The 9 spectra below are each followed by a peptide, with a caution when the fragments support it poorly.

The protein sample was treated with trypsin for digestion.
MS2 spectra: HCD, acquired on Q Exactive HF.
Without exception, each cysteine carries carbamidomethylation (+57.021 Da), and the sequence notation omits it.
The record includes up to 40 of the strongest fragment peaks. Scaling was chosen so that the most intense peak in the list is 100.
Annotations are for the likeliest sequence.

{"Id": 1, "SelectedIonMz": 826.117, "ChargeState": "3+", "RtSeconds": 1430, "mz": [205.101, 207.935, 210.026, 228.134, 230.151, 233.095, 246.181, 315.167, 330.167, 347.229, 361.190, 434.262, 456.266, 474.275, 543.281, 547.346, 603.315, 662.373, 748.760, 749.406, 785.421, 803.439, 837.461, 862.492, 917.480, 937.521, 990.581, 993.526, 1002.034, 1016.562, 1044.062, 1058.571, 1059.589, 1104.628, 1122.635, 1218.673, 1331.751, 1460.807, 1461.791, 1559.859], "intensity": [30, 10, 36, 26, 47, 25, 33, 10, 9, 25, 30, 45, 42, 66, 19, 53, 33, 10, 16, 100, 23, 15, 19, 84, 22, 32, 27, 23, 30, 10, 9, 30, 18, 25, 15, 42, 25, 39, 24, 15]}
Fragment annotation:
| m/z | ion |
|---|---|
| 246.181 | y2 +VK |
| 347.229 | y3 +T |
| 434.262 | y4 +S |
| 547.346 | y5 +I |
| 662.373 | y6 +D |
| 749.406 | y7 +S |
| 862.492 | y8 +I |
| 990.581 | y9 +K |
| 1104.628 | y10 +N |
| 1218.673 | y11 +N |
| 1331.751 | y12 +L |
| 1460.807 | y13 +E |
| 1559.859 | y14 +V |
| 837.461 | y15²⁺ +N |
| 937.521 | y17²⁺ +SL |
| 1002.034 | y18²⁺ +E |
| 1058.571 | y19²⁺ +L |
| 1122.635 | y20²⁺ +K |
| 233.095 | b2 +MT |
| 361.190 | b3 +K |
| 474.275 | b4 +L |
| 603.315 | b5 +E |
| 803.439 | b7 +SL |
| 917.480 | b8 +N |
| 1016.562 | b9 +V |
| 993.526 | y18-NH3²⁺ |
| 456.266 | b4-H2O |
| 785.421 | b7-H2O |
| 205.101 | a2 |
| 228.134 | internal LN |
| 230.151 | internal TK |
| 315.167 | internal SLN |
| 330.167 | internal LES |
Assignment: MTKLESLNVELNNKISDISTVK
Chance of being right: 99%

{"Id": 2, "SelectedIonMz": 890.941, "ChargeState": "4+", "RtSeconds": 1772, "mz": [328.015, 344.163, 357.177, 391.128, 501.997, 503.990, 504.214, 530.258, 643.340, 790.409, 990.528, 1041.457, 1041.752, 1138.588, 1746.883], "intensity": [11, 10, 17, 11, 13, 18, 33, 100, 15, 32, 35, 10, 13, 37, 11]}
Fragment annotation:
| m/z | ion |
|---|---|
| 530.258 | y5 |
| 643.340 | y6 +L |
| 790.409 | y7 +F |
| 990.528 | y9 +SI |
| 1138.588 | y21²⁺ |
| 357.177 | b3 +LNE |
| 504.214 | b4 +M[Oxidation] |
| 391.128 | internal NEM[Oxidation] |
Assignment: LNEM[Oxidation]IVYSFGDPSNNFKEGKNGLSIFLPNGDK
Chance of being right: 60%
Other possibilities: other - 40%

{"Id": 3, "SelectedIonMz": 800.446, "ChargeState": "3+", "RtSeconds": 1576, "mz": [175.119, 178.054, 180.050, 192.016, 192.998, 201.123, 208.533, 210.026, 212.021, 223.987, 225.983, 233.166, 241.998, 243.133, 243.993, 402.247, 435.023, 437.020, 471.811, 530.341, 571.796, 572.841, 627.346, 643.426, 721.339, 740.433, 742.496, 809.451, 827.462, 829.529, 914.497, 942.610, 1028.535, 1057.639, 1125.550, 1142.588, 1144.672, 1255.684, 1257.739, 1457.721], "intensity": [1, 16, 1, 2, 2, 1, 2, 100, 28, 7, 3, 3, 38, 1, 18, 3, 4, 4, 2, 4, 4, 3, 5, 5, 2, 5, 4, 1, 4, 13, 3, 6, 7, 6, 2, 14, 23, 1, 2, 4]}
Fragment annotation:
| m/z | ion |
|---|---|
| 175.119 | y1 +R |
| 402.247 | y3 +NL |
| 530.341 | y4 +K |
| 643.426 | y5 +L |
| 742.496 | y6 +V |
| 829.529 | y7 +S |
| 942.610 | y8 +I |
| 471.811 | y8²⁺ |
| 1057.639 | y9 +D |
| 1144.672 | y10 +S |
| 572.841 | y10²⁺ |
| 627.346 | b5 |
| 740.433 | b6 +L |
| 827.462 | b7 +S |
| 914.497 | b8 +S |
| 1028.535 | b9 +N |
| 1142.588 | b10 +N |
| 571.796 | b10²⁺ |
| 1255.684 | b11 +I |
| 1457.721 | b13 +SD |
| 809.451 | b7-H2O |
| 1125.550 | b10-NH3 |
Assignment: LRELDLSSNNISDISVLKNLR
Chance of being right: 99%

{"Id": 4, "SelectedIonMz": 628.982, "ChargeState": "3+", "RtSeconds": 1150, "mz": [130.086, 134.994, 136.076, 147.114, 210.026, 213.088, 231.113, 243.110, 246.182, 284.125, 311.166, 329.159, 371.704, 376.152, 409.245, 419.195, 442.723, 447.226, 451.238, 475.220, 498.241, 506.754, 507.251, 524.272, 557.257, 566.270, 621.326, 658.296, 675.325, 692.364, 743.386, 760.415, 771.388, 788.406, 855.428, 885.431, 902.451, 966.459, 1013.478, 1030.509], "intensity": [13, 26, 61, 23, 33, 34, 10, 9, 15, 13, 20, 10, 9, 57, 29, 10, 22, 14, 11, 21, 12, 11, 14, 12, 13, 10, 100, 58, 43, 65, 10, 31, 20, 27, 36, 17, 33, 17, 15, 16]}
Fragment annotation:
| m/z | ion |
|---|---|
| 147.114 | y1 +K |
| 246.182 | y2 +V |
| 409.245 | y3 +Y |
| 524.272 | y4 +D |
| 621.326 | y5 +P |
| 311.166 | y5²⁺ |
| 692.364 | y6 +A |
| 855.428 | y7 +Y |
| 675.325 | b5 |
| 788.406 | b6 +L |
| 902.451 | b7 +N |
| 1030.509 | b8 +Q |
| 130.086 | y1-NH3 |
| 507.251 | y4-NH3 |
| 966.459 | y8-NH3 |
| 658.296 | b5-NH3 |
| 329.159 | b5-H2O²⁺ |
| 771.388 | b6-NH3 |
| 885.431 | b7-NH3 |
| 442.723 | b7-H2O²⁺ |
| 1013.478 | b8-NH3 |
| 506.754 | b8-H2O²⁺ |
| 760.415 | a6 |
| 213.088 | internal PD |
| 243.110 | internal NQ |
| 284.125 | internal APD |
| 376.152 | internal PDY |
| 475.220 | internal PDYV |
| 136.076 | imm. Y |
Assignment: QFRENLNQYAPDYVK
Chance of being right: 99%

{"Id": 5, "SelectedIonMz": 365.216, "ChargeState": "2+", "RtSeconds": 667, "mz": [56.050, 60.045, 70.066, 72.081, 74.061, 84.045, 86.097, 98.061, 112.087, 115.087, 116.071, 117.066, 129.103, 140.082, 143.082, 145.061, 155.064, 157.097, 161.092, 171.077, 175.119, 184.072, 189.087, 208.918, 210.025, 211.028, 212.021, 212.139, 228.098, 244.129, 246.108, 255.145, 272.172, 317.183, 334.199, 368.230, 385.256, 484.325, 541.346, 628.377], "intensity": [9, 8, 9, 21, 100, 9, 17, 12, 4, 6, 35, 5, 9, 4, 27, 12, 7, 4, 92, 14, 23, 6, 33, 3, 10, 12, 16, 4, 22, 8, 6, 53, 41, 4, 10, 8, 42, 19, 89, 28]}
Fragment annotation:
| m/z | ion |
|---|---|
| 175.119 | y1 +R |
| 272.172 | y2 +P |
| 385.256 | y3 +L |
| 484.325 | y4 +V |
| 541.346 | y5 +G |
| 628.377 | y6 +S |
| 189.087 | b2 +TS |
| 246.108 | b3 +G |
| 255.145 | y2-NH3 |
| 368.230 | y3-NH3 |
| 171.077 | b2-H2O |
| 228.098 | b3-H2O |
| 74.061 | a1 |
| 161.092 | a2 |
| 117.066 | internal SG-CO |
| 129.103 | internal GV-CO |
| 145.061 | internal SG |
| 157.097 | internal GV |
| 244.129 | internal SGV |
| 60.045 | imm. S |
| 70.066 | imm. P |
| 72.081 | imm. V |
| 86.097 | imm. L/I |
| 112.087 | imm. R-NH3 |
Assignment: TSGVLPR
Chance of being right: 99%

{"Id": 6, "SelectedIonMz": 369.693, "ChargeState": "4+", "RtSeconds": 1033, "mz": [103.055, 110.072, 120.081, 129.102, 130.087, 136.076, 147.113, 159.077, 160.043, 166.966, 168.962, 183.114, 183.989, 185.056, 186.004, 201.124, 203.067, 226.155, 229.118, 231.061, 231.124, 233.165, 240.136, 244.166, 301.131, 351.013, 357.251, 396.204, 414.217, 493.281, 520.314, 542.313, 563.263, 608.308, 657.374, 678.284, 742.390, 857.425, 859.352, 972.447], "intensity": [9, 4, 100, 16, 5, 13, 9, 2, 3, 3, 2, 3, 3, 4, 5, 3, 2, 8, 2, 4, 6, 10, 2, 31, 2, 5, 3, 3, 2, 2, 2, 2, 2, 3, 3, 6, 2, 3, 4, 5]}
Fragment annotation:
| m/z | ion |
|---|---|
| 147.113 | y1 +K |
| 244.166 | y2 +P |
| 357.251 | y3 +L |
| 520.314 | y4 +Y |
| 657.374 | y5 +H |
| 493.281 | y8²⁺ +AEK |
| 608.308 | y10²⁺ +DD |
| 129.102 | y1-H2O |
| 130.087 | y1-NH3 |
| 226.155 | y2-H2O |
| 233.165 | a2 |
| 201.124 | internal LD-CO |
| 203.067 | internal DD-CO |
| 229.118 | internal LD |
| 231.061 | internal DD |
| 301.131 | internal HY |
| 414.217 | internal HYL |
| 542.313 | internal KHYL |
| 110.072 | imm. H |
| 120.081 | imm. F |
| 136.076 | imm. Y |
Assignment: FLDDAEKHYLPK
Chance of being right: 99%

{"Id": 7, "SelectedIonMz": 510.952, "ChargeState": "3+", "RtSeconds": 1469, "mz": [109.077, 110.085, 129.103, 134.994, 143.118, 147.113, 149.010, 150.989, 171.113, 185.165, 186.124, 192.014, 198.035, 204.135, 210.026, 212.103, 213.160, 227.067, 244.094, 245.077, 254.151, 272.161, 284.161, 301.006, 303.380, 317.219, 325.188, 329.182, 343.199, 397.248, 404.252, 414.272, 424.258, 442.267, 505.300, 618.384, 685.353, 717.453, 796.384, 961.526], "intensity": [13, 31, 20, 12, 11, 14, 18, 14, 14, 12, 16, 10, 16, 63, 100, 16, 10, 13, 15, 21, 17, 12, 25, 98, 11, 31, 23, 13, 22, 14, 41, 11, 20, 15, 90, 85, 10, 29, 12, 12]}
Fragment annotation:
| m/z | ion |
|---|---|
| 147.113 | y1 +K |
| 204.135 | y2 +G |
| 317.219 | y3 +L |
| 404.252 | y4 +S |
| 505.300 | y5 +T |
| 618.384 | y6 +I |
| 717.453 | y7 +V |
| 961.526 | y9 +DE |
| 171.113 | b2 +LG |
| 272.161 | b3 +T |
| 343.199 | b4 +A |
| 442.267 | b5 +V |
| 685.353 | b7 +QD |
| 129.103 | y1-H2O |
| 186.124 | y2-H2O |
| 254.151 | b3-H2O |
| 325.188 | b4-H2O |
| 424.258 | b5-H2O |
| 796.384 | b8-H2O |
| 143.118 | a2 |
| 414.272 | a5 |
| 185.165 | internal VI-CO |
| 213.160 | internal VI |
| 227.067 | internal DE-H2O |
| 244.094 | internal QD |
| 245.077 | internal DE |
| 329.182 | internal GTAV |
Assignment: LGTAVQDEVITSLGK
Chance of being right: 99%

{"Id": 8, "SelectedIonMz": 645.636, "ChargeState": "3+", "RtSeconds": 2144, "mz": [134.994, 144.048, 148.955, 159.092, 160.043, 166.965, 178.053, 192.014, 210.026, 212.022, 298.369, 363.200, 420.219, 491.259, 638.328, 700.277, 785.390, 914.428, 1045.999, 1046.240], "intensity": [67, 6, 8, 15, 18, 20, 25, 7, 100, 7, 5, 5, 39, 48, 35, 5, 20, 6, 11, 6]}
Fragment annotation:
| m/z | ion |
|---|---|
| 363.200 | y3 +STR |
| 420.219 | y4 +G |
| 491.259 | y5 +A |
| 638.328 | y6 +F |
| 785.390 | y7 +F |
| 914.428 | y8 +E |
| 159.092 | imm. W |
Assignment: LTWFDEGTAEFFAGSTR
Chance of being right: 90%

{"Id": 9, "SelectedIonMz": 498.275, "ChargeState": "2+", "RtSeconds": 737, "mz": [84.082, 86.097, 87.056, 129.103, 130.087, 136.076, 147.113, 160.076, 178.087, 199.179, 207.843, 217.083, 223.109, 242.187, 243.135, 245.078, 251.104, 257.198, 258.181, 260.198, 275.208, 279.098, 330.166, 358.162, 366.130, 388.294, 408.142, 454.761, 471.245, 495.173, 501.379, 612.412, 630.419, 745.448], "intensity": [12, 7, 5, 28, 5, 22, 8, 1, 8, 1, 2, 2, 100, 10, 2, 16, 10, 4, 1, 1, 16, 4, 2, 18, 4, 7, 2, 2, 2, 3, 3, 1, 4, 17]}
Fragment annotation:
| m/z | ion |
|---|---|
| 147.113 | y1 +K |
| 275.208 | y2 +K |
| 388.294 | y3 +I |
| 501.379 | y4 +I |
| 630.419 | y5 +E |
| 745.448 | y6 +D |
| 454.761 | y7²⁺ +Y |
| 251.104 | b2 +SY |
| 366.130 | b3 +D |
| 495.173 | b4 +E |
| 129.103 | y1-H2O |
| 130.087 | y1-NH3 |
| 257.198 | y2-H2O |
| 258.181 | y2-NH3 |
| 612.412 | y5-H2O |
| 223.109 | a2 |
| 217.083 | internal DE-CO |
| 242.187 | internal IK |
| 243.135 | internal EI |
| 245.078 | internal DE |
| 279.098 | internal YD |
| 358.162 | internal DEI |
| 408.142 | internal YDE |
| 471.245 | internal DEII |
| 84.082 | imm. K-NH3 |
| 86.097 | imm. L/I |
| 136.076 | imm. Y |
Assignment: SYDEIIKK
Chance of being right: 99%